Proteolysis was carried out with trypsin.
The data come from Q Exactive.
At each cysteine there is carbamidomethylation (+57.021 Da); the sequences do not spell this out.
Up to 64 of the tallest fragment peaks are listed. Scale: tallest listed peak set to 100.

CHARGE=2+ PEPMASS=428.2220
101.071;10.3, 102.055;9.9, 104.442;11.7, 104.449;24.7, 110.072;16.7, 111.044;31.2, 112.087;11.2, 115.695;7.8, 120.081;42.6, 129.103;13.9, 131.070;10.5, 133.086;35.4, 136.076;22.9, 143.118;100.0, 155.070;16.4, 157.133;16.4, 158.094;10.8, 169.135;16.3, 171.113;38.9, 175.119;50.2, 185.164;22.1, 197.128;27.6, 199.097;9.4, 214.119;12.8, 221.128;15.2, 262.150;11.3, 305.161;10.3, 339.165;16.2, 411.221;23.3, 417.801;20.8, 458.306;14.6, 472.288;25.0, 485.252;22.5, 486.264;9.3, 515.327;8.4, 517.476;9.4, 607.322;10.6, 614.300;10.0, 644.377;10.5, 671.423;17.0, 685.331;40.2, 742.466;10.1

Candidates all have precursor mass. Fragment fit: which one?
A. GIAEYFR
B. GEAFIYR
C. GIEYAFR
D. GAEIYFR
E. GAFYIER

Option A. In terms of matched b and y ions, the counts are 5 for A, 1 for B, 3 for C, 2 for D and 1 for E.

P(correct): 0.95
Explained peaks: 175.119 is y(1), 485.252 is y(3), 614.300 is y(4), 685.331 is y(5), 171.113 is b(2), 158.094 is y(1)-NH3, 305.161 is y(2)-NH3, 143.118 is a(2), 102.055 is imm. E, 112.087 is imm. R-NH3, 120.081 is imm. F, 136.076 is imm. Y